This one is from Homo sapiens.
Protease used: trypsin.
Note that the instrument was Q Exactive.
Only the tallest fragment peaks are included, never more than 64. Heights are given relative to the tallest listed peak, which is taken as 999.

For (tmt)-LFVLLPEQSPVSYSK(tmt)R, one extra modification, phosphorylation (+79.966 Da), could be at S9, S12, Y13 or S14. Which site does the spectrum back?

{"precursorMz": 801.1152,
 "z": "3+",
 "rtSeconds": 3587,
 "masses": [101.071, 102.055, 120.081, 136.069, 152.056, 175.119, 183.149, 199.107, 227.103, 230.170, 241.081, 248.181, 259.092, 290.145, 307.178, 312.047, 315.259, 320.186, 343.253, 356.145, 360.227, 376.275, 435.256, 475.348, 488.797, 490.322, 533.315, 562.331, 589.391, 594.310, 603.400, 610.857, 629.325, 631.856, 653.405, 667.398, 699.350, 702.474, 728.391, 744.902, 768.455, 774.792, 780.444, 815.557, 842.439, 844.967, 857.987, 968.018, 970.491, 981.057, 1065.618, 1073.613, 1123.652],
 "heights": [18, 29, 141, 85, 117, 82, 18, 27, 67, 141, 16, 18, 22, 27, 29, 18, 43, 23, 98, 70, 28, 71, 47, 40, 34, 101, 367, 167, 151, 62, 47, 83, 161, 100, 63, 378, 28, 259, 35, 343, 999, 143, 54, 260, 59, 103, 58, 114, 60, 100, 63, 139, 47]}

Assigned site S9: (tmt)-LFVLLPEQS(ph)PVSYSK(tmt)R. Judged by y5²⁺ at 435.256, y7²⁺ at 533.315 and y7 at 1065.618, the fit is to S9 and not to S12. Looking at y5²⁺ at 435.256, y7²⁺ at 533.315 and y7 at 1065.618, the match is with S9, not with Y13. The ion evidence from y5²⁺ at 435.256, y7²⁺ at 533.315 and y7 at 1065.618 matches a modified S9 and not a modification on S14.

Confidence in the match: 99%
Assigned peaks: {"101.071": "Q immonium", "102.055": "E immonium", "120.081": "F immonium", "175.119": "y1", "199.107": "int PE-CO", "227.103": "int PE", "230.170": "intact tag", "315.259": "a1", "343.253": "b1", "360.227": "int FVL", "435.256": "y5²⁺", "490.322": "b2", "533.315": "y7²⁺", "589.391": "b3", "631.856": "y9-H3PO4²⁺", "702.474": "b4", "744.902": "y11-H3PO4²⁺", "768.455": "parent-H3PO4³⁺", "815.557": "b5", "857.987": "y13-H3PO4²⁺", "981.057": "y15-H3PO4²⁺", "1065.618": "y7"}